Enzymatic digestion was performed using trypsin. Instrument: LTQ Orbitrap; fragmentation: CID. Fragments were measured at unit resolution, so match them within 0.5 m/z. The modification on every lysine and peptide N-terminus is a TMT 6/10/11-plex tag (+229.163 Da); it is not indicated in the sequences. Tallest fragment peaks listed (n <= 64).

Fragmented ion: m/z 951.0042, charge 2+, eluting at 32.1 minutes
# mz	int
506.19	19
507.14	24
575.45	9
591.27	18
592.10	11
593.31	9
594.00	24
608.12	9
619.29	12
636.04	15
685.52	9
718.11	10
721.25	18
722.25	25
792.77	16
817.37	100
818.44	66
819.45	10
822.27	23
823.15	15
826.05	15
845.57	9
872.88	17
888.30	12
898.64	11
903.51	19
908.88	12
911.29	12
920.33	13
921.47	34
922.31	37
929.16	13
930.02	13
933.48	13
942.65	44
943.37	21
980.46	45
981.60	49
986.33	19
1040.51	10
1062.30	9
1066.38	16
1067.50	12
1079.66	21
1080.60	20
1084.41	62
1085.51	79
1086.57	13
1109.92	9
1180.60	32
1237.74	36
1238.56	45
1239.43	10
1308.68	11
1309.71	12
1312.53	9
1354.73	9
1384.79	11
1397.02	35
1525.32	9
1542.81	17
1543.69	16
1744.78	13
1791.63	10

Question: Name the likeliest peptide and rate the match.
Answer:
1. EFSAGTVYPETNK (confidence 0.99)

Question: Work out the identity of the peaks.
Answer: y_3 591.27, y_5 817.37, y_6 980.46, y_7 1079.66, y_8 1180.60, y_9 1237.74, y_9++ 619.29, y_10 1308.68, y_12 1542.81, b_2 506.19, b_5 721.25, b_6 822.27, b_7 921.47, b_8 1084.41, b_8-H2O 1066.38, y_5 M+1 818.44, b_6 M+1 823.15, b_8-H2O M+1 1067.50, y_12 M+1 1543.69